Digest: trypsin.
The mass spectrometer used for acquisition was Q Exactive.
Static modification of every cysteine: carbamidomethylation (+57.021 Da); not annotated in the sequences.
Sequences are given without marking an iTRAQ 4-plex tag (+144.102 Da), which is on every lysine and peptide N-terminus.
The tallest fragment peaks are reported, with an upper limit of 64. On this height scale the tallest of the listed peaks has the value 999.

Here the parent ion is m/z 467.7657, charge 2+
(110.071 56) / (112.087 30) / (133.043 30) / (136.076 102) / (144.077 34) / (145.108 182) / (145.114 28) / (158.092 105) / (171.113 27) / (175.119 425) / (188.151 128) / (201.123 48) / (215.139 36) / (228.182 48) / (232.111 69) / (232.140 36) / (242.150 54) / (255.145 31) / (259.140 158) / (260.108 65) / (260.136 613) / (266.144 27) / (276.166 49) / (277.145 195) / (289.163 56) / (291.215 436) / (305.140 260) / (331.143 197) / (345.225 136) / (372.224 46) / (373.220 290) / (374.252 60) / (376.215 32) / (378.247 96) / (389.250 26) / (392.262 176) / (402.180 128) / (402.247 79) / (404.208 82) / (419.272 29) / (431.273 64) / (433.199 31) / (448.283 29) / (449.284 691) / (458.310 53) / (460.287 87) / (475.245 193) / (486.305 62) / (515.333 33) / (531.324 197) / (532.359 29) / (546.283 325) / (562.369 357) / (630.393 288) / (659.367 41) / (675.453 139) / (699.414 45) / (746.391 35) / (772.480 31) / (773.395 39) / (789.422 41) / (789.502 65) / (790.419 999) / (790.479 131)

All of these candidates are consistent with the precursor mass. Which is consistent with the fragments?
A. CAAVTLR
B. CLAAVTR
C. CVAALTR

Which one? C, CVAALTR. Matched ions (b and y): 5 for A, 5 for B and 11 for C.

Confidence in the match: confident
Assignments: 112.087 -> Imm-R-NH3; 133.043 -> Imm-C(cam); 145.108 -> tag ion; 158.092 -> y1-NH3; 175.119 -> y1; 242.150 -> int(VAA); 259.140 -> y2-NH3; 276.166 -> y2; 277.145 -> a1; 305.140 -> b1; 372.224 -> y3-NH3; 376.215 -> a2; 389.250 -> y3; 404.208 -> b2; 460.287 -> y4; 475.245 -> b3; 531.324 -> y5; 546.283 -> b4; 630.393 -> y6; 659.367 -> b5